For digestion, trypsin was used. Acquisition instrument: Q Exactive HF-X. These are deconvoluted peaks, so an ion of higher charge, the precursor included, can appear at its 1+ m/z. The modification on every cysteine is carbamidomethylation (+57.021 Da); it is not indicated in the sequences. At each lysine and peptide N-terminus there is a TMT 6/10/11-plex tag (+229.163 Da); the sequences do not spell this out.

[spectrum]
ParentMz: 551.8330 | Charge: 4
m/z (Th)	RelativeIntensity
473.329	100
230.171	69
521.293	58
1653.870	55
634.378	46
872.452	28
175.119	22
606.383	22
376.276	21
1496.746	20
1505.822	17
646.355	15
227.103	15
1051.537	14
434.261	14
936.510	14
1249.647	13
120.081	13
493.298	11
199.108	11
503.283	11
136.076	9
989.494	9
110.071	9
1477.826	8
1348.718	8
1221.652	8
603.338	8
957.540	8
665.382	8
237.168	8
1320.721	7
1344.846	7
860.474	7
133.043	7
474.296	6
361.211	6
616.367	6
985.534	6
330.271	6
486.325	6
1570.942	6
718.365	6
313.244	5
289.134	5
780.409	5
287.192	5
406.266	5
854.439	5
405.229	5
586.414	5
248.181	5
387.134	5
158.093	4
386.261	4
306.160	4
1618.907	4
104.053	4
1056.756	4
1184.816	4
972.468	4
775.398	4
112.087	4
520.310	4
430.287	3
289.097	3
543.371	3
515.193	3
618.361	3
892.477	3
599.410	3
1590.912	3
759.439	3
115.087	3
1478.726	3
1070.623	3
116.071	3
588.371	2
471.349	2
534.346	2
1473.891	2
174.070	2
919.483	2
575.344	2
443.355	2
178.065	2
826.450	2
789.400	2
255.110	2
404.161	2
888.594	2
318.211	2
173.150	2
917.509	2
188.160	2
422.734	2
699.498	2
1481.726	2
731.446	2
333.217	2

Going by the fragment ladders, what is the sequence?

The precursor is at m/z 551.8330, its charge is 4+, and its neutral mass is 2203.303 Da.

The y-ion series, read from the C-terminus, with a start of 19.018 (water plus a proton):
y1 376.276: +357.258 = K(+229.16)
y2 473.329: +97.053 = P
y3 586.414: +113.085 = L/I
y4 699.498: +113.084 = L/I
y5 1056.756: +357.258 = K(+229.16)
y6 1184.816: +128.060 = Q
y7 1344.846: +160.030 = C(+57.02)
y8 1473.891: +129.045 = E
y9 1570.942: +97.051 = P
Going from the last y ion to the whole peptide (MH+): 633.37 = an unread stretch

b ladder as read from the N-terminus, with a proton (1.007) as the base:
b1 287.192: +286.185 = G with the terminal +229.16
b2 434.261: +147.069 = F
b3 521.293: +87.032 = S
b4 634.378: +113.085 = L/I
b6 860.474: +226.096 = a gap that may be E + P (this step gives no order)
b ion 1505.822: +645.348 = an unread stretch
b ion 1618.907: +113.085 = L/I
Last b -> MH+ - H2O (whole peptide): 567.39 = an unread stretch

The spectrum matches GFSIPECQKLLPK, whose calculated mass is 2203.301 Da. Caveat: nothing in these steps tells L from I.

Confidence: firm
Fragment assignments: y1 (376.276); y2 (473.329); y2²⁺ (237.168); y3 (586.414); y4 (699.498); y5 (1056.756); y6 (1184.816); y7 (1344.846); y8 (1473.891); y9 (1570.942); b1 (287.192); b2 (434.261); b3 (521.293); b4 (634.378); b6 (860.474); b9 (1505.822); b10 (1618.907); b3-H2O (503.283); b4-H2O (616.367); a2 (406.266); a3 (493.298); a4 (606.383); a9 (1477.826); a10 (1590.912); int(PEC) (387.134); int(PECQ) (515.193); int(QKL) (599.410); int(CQK) (646.355); int(CQKL) (759.439); int(ECQK) (775.398); int(PECQK) (872.452); int(PECQKL) (985.534); imm. F (120.081); imm. C(cam) (133.043); whole tag (230.171)